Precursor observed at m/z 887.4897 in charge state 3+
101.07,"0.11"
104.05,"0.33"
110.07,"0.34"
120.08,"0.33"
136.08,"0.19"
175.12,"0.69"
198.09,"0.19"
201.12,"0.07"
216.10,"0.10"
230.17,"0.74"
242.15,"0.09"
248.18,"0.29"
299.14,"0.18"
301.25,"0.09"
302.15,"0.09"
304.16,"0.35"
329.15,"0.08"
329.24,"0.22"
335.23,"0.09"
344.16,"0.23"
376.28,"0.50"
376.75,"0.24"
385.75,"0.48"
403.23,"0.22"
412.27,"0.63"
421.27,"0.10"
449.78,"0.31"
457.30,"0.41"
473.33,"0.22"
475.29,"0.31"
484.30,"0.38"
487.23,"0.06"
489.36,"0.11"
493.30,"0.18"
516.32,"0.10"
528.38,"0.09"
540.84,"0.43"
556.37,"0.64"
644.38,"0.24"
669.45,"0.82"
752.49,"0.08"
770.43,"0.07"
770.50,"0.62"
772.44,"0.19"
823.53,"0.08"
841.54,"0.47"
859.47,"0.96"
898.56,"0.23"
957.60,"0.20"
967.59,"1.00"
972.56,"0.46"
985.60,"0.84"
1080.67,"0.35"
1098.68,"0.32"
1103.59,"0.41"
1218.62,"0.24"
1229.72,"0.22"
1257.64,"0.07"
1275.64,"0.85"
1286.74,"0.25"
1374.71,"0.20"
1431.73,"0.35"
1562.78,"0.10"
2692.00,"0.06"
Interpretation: [TMT6plex]-VQVLTAGSLMGVGDMISQQLVER (prob. 0.90)
Modifications: a TMT 6/10/11-plex tag on the N-terminus
Calculated monoisotopic mass: 2659.4240 Da
Precursor error: +8.7 ppm
Matched intensity: 72%
Backbone bonds with an ion: 22 of 22
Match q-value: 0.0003
Protein: Mitochondrial inner membrane protein Mpv17 (Mpv17, P19258)
Position in protein: 18-40
Observed mass: 2659.447 Da
Peak assignments: 101.07 (Q immonium), 104.05 (M immonium), 175.12 (y1), 198.09 (internal-SQ-H2O), 201.12 (internal-SL), 216.10 (internal-SQ), 230.17 (intact tag), 242.15 (internal-QL), 301.25 (a1), 302.15 (internal-LMG), 304.16 (y2), 329.15 (internal-GVGD), 329.24 (b1), 344.16 (internal-SQQ), 403.23 (y3), 457.30 (b2), 516.32 (y4), 528.38 (a3), 556.37 (b3), 644.38 (y5), 669.45 (b4), 752.49 (b5-H2O), 770.50 (b5), 772.44 (y6), 823.53 (b6-H2O), 841.54 (b6), 859.47 (y7), 898.56 (b7), 957.60 (a8), 967.59 (b8-H2O), 972.56 (y8), 985.60 (b8), 1080.67 (b9-H2O), 1098.68 (b9), 1103.59 (y9), 1218.62 (y10), 1229.72 (b10), 1257.64 (y11-H2O), 1275.64 (y11), 1286.74 (b11), 1374.71 (y12), 1431.73 (y13), 1562.78 (y14)

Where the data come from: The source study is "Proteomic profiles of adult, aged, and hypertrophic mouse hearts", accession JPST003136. The sample was sourced from Mus musculus. Sample details: strain: C57BL/6J; material: heart left ventricle. Proteins were proteolysed with trypsin. MS/MS on Q Exactive, fragmentation by HCD.